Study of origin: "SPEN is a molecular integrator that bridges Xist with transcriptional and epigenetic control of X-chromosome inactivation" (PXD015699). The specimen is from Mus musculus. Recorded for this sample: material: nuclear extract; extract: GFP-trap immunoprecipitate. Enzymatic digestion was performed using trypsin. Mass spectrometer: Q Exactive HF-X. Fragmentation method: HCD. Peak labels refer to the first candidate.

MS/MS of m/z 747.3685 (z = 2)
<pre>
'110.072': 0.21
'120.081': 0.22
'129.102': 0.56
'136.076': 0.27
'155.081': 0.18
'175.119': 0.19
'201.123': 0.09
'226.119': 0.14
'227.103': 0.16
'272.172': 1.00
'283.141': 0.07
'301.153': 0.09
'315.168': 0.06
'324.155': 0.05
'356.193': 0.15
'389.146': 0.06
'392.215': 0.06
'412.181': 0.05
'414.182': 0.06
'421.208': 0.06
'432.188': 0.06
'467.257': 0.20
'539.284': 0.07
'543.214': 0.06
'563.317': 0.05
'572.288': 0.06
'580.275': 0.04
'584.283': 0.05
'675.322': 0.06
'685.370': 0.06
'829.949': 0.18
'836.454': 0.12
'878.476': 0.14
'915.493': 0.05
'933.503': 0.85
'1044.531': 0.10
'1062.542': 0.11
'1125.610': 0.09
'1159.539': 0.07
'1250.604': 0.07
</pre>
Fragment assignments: y4 (392.215), y5 (539.284), y8 (836.454), y9 (933.503), y9++ (467.257), y10 (1062.542), y12 (1250.604), b4 (301.153), b5 (432.188), b12 (1159.539), y1-H2O (129.102), y9-H2O (915.493), y10-H2O (1044.531), b2-H2O (155.081), b3-H2O (226.119), b4-H2O (283.141), b5-H2O (414.182), b6-H2O (543.214), internal SL (201.123), internal EP (227.103), internal EPP (324.155), internal AGME (389.146), Imm-F (120.081)
ID: ATAGMEPPSLFGSTK, 0.99
PTMs: none | Theoretical neutral mass: 1492.7232 Da | Precursor error: -0.5 ppm | Bonds covered: 8 of 14 | Source protein: Nuclear pore complex protein Nup50 (Nup50, Q9JIH2) | Protein positions: 215-229 | Taxon: Mus musculus | Observed mass: 1492.722 Da | Order not fixed by the main ion series: A1-A3, P8-L10, S13-K15